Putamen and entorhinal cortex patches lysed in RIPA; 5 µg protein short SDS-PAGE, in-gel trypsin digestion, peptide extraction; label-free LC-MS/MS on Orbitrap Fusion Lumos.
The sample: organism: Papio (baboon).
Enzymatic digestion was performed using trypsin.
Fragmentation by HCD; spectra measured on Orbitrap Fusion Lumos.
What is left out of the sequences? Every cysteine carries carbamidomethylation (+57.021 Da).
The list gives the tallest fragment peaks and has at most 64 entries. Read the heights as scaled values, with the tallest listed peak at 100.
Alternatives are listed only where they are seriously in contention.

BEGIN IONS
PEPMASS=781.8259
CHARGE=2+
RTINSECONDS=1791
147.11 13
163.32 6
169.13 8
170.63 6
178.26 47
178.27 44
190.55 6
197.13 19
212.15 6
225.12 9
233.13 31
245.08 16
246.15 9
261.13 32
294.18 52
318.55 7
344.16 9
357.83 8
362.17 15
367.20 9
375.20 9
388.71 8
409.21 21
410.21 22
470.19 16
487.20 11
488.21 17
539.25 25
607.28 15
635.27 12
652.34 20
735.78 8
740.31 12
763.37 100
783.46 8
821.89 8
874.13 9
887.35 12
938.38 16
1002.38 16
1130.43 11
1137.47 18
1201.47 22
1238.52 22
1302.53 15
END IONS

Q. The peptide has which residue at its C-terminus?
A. Arginine, symbol R.

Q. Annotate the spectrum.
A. 261.13: b2, 233.13: a2, 1238.52: y11-CH4SO, 1201.47: y10, 197.13: b2-CH4SO, 1137.47: y10-CH4SO, 938.38: y8-CH4SO, 1002.38: y8, 362.17: b3, 1302.53: y11, 635.27: y5-H2O, 887.35: y7, 740.31: y6, 1130.43: y9, 246.15: y2, 344.16: b3-H2O, 375.20: y3

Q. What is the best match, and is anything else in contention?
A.
1. M(ox)LTAQDM(ox)SYDEAR (confidence 0.99)

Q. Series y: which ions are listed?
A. y2, y3, y6, y7, y8, y9, y10 and y11.